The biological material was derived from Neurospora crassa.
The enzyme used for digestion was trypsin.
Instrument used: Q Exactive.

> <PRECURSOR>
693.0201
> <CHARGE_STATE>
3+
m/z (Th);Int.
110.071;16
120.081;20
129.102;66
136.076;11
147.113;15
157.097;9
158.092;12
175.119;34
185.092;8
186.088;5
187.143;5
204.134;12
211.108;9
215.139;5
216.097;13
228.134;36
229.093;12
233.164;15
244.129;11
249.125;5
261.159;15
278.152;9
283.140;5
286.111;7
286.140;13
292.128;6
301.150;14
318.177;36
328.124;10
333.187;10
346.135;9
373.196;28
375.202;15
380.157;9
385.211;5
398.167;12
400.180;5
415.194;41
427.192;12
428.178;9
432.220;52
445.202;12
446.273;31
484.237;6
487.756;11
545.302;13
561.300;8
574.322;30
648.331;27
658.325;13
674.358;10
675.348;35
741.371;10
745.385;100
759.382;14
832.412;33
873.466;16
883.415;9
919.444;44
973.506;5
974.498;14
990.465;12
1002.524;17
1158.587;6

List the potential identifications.
LKETADTLTNASSPSDLASR (prob. 0.99)

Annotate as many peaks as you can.
158.092 y_1-NH3
175.119 y_1
333.187 y_3
373.196 y_7(2+)
446.273 y_4
484.237 internal PSDLA
561.300 y_5
648.331 y_6
658.325 b_13-NH3(2+)
741.371 b_7-H2O
745.385 y_7
759.382 b_7
832.412 y_8
919.444 y_9
973.506 b_9
1158.587 b_11